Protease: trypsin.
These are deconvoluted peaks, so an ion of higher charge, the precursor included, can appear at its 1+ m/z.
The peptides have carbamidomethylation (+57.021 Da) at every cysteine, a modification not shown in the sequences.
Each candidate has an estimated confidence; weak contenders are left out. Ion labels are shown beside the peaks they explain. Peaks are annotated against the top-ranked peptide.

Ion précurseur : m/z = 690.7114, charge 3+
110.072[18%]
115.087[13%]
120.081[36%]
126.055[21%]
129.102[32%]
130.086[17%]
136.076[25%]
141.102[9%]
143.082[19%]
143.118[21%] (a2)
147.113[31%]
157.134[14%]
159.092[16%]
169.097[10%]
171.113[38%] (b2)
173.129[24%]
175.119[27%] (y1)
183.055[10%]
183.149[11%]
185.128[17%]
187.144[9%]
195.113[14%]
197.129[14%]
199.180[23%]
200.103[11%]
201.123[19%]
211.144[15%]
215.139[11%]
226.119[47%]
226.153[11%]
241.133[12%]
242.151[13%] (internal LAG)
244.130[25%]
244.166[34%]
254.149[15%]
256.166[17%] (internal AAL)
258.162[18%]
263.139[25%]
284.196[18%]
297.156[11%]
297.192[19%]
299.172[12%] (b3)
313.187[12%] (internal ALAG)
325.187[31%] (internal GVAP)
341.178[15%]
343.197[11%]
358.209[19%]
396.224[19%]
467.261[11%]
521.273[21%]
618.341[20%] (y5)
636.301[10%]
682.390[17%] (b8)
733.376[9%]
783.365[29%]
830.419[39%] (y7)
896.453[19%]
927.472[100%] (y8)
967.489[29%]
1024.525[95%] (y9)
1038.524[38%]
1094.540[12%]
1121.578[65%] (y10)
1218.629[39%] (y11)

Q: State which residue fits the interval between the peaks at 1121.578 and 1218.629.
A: The residue matching the gap of 97.051 is proline (P), residue mass 97.053.

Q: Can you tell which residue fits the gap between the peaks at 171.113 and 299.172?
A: The observed gap, 128.059, agrees with the residue mass of glutamine (Q), 128.059.

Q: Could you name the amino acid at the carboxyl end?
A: Arginine (R)

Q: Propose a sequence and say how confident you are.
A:
1) VAQAALAGVAPPPPPDAMQLR | 0.99

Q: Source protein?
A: Cilia- and flagella-associated protein 36 (LOC118282047, A0A9R0EVZ3, Spodoptera frugiperda), residues 304 to 324 (shared; other genes: 2).

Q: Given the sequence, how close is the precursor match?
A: The expected m/z is 690.7103, making the error +1.5 ppm.